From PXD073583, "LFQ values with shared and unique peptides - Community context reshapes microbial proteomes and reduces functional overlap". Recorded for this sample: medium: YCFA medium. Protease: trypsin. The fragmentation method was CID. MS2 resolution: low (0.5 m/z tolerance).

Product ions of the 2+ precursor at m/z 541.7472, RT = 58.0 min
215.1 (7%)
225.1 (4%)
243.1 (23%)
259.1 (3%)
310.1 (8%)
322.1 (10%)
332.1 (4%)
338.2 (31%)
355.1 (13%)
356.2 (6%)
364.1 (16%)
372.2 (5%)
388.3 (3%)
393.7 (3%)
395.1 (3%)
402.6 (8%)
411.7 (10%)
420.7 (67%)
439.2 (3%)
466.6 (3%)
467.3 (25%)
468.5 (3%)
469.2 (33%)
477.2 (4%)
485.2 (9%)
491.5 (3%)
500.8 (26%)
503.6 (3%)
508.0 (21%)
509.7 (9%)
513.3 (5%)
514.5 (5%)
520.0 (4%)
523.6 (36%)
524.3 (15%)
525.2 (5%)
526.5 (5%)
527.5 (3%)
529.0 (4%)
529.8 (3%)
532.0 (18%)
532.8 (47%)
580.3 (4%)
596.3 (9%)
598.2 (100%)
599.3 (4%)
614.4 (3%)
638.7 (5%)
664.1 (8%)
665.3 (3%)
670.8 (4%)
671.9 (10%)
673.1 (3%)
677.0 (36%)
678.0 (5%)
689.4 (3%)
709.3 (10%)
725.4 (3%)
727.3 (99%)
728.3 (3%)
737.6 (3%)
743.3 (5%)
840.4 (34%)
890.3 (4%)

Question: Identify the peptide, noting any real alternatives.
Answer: ELLEEM(ox)M(ox)R
Conf.: very high

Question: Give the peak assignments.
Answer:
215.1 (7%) a2
225.1 (4%) b2-H2O
243.1 (23%) b2
259.1 (3%) unknown
310.1 (8%) unknown
322.1 (10%) y2
332.1 (4%) unknown
338.2 (31%) b3-H2O
355.1 (13%) y5-H2O++
356.2 (6%) unknown
364.1 (16%) y5++
372.2 (5%) unknown
388.3 (3%) unknown
393.7 (3%) unknown
395.1 (3%) unknown
402.6 (8%) unknown
411.7 (10%) y6-H2O++
420.7 (67%) y6++
439.2 (3%) unknown
466.6 (3%) unknown
467.3 (25%) b4-H2O
468.5 (3%) unknown
469.2 (33%) y3
477.2 (4%) y7++
485.2 (9%) b4
491.5 (3%) unknown
500.8 (26%) unknown
503.6 (3%) unknown
508.0 (21%) unknown
509.7 (9%) unknown
513.3 (5%) unknown
514.5 (5%) unknown
520.0 (4%) unknown
523.6 (36%) unknown
524.3 (15%) unknown
525.2 (5%) unknown
526.5 (5%) unknown
527.5 (3%) unknown
529.0 (4%) unknown
529.8 (3%) unknown
532.0 (18%) unknown
532.8 (47%) precursor-H2O++
580.3 (4%) y4-H2O
596.3 (9%) b5-H2O
598.2 (100%) y4
599.3 (4%) y4 13C
614.4 (3%) b5
638.7 (5%) unknown
664.1 (8%) unknown
665.3 (3%) unknown
670.8 (4%) unknown
671.9 (10%) unknown
673.1 (3%) unknown
677.0 (36%) unknown
678.0 (5%) unknown
689.4 (3%) unknown
709.3 (10%) y5-H2O
725.4 (3%) unknown
727.3 (99%) y5
728.3 (3%) y5 13C
737.6 (3%) unknown
743.3 (5%) b6-H2O
840.4 (34%) y6
890.3 (4%) b7-H2O

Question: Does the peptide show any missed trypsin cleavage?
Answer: Missed cleavages: none.

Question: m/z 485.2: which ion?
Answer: The peak at m/z 485.2 comes from b4, that is, the first 4 residues (ELLE), charge 1+.